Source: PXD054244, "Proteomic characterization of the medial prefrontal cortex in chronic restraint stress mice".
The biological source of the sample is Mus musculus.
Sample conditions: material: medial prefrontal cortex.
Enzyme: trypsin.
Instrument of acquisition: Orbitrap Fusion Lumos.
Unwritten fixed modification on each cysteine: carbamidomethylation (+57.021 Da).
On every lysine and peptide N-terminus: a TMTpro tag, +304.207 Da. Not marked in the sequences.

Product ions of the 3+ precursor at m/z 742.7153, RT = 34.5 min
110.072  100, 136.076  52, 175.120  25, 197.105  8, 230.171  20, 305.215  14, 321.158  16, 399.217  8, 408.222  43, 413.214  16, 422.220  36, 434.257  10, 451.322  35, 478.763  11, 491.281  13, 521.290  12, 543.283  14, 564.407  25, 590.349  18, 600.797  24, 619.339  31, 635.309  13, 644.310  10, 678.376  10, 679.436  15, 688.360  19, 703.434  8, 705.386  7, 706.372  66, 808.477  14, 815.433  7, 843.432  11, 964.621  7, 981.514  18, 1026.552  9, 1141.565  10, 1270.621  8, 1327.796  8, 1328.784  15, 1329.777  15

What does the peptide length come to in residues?
Residues: 14.

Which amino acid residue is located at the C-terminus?
Lysine, K.

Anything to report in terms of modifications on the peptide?
No reportable modification.

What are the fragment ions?
immonium H 110.072, cleaved tag 305.215, b(5)-H2O++ 413.214, b(5)++ 422.220, b(1) 434.257, y(1) 451.322, b(6)++ 478.763, b(2) 491.281, b(7)++ 543.283, y(2) 564.407, b(8)++ 600.797, b(3) 619.339, b(9)-H2O++ 635.309, b(9)++ 644.310, a(4) 678.376, y(3) 679.436, b(4)-H2O 688.360, b(4) 706.372, y(4) 808.477, a(5) 815.433, b(5) 843.432, y(6) 1026.552, y(8) 1270.621

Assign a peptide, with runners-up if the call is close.
1. EGQSHLEDSMEDLK: 99%

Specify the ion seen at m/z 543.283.
Identity of m/z 543.283: b(7)++ - the first 7 residues (EGQSHLE), charge 2+.

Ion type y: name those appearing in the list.
y1, y2, y3, y4, y6 and y8.

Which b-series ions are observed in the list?
b1, b2, b3, b4, b5, b6, b7, b8 and b9.

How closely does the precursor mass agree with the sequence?
That is an error of +4.9 ppm, since the calculated m/z is 742.7116.